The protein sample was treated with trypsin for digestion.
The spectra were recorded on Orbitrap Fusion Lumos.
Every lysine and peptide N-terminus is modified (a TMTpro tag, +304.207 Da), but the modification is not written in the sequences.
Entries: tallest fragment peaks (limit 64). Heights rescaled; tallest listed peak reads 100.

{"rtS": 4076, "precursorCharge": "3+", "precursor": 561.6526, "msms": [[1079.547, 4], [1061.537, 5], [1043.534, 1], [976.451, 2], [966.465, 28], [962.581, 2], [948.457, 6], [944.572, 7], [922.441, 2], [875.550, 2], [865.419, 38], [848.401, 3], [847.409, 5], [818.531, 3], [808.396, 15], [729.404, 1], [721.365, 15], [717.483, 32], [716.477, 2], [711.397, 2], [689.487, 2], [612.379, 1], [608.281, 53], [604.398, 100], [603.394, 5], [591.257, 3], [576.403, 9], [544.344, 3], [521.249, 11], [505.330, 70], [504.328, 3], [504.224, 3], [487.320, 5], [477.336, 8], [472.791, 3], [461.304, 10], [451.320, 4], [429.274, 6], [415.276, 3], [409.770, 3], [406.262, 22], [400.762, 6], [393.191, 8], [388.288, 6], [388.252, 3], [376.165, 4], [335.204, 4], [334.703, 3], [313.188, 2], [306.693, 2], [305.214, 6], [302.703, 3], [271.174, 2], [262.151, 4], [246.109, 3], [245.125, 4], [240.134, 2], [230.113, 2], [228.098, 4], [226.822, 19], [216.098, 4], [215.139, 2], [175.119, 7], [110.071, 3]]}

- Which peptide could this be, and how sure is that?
  1. TVVLTGSLSQMSR 99%

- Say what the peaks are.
  604.398 → b3
505.330 → b2
608.281 → y5
865.419 → y8
717.483 → b4
966.465 → y9
406.262 → b1
808.396 → y7
721.365 → y6
521.249 → y4
576.403 → a3
393.191 → y3
477.336 → a2
944.572 → b7-H2O
175.119 → y1
305.214 → tag ion
948.457 → y9-H2O
847.409 → y8-H2O
487.320 → b2-H2O
1061.537 → y10-H2O
1079.547 → y10
262.151 → y2
216.098 → SQ internal
228.098 → TGS-H2O internal
245.125 → y2-NH3
376.165 → y3-NH3
818.531 → b5
591.257 → y5-NH3
246.109 → TGS internal
504.224 → y4-NH3
962.581 → b7
875.550 → b6
689.487 → a4
215.139 → LT internal

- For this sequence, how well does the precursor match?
  The error is +0.1 ppm relative to the theoretical m/z of 561.6525.

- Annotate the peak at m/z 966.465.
  Assignment for m/z 966.465: y9, i.e. the last 9 residues (TGSLSQMSR), charge 1+.

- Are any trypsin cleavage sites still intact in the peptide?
  No missed sites.

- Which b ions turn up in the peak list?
  b1, b2, b3, b4, b5, b6 and b7.